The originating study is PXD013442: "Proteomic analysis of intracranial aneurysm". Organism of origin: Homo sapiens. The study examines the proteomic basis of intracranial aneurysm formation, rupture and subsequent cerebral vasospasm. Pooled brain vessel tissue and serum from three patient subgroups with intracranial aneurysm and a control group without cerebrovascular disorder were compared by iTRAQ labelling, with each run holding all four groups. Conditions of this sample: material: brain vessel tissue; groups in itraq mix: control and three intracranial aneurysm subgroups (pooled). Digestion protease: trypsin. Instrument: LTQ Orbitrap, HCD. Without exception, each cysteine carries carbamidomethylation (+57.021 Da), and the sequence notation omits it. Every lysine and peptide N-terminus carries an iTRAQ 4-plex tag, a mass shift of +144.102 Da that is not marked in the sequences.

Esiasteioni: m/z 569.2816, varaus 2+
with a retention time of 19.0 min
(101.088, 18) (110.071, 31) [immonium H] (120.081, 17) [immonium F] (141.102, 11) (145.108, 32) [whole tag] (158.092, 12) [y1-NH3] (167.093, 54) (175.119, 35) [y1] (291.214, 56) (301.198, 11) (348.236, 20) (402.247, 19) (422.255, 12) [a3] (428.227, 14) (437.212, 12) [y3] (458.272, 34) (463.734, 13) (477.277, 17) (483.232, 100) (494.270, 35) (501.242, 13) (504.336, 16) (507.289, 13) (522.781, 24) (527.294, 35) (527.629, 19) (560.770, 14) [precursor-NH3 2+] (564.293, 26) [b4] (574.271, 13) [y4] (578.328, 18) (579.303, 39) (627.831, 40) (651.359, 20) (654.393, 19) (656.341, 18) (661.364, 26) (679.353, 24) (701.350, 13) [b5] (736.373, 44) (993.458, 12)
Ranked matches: {"ASFNHFDR": 0.90}
Modified residues: only the fixed ones | Precursor error: +0.1 ppm | Matched intensity: 22% | Backbone bonds with an ion: 3 of 7